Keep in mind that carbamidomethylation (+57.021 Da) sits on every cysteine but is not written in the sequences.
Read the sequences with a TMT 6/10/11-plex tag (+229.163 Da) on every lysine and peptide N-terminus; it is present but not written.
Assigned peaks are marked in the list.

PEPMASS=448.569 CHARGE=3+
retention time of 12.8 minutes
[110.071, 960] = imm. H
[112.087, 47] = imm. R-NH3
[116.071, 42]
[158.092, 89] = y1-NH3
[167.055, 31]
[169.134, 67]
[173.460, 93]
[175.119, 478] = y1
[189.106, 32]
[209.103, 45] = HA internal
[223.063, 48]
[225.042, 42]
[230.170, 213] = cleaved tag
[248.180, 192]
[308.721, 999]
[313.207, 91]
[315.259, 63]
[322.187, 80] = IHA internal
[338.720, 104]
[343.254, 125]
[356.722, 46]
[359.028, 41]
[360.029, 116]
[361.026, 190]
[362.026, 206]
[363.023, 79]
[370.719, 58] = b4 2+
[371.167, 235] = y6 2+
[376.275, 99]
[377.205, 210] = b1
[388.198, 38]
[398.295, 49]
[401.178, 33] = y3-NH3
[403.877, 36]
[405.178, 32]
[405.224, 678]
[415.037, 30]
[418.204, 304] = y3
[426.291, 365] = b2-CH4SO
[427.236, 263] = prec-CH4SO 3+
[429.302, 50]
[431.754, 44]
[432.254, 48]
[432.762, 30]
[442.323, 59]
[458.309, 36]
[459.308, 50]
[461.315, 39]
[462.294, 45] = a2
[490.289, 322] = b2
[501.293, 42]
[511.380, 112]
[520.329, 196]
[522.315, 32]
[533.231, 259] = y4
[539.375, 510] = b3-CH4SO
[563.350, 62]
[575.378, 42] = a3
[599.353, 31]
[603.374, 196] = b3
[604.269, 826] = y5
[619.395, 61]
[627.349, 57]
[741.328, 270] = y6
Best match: M[Oxidation]LIHADQDR
Probability: 99%
Other candidates: none found
Molecular formula: C53[13C]4H95N16[15N]O18S; Calculated mass: 1342.6866 Da; Explained intensity: 56%; From protein: Coatomer subunit beta (COPB1, P53618); Location: 196-204; Protein's organism: Homo sapiens; Neutral mass: 1342.685 Da

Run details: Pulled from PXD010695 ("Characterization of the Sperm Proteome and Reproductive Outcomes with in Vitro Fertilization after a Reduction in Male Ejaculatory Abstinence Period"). In terms of species, the sample is from Homo sapiens. Conditions of this sample: material: sperm from semen; clinical group: normal. The digest was prepared with trypsin. Fragmentation by HCD; spectra measured on Orbitrap Fusion.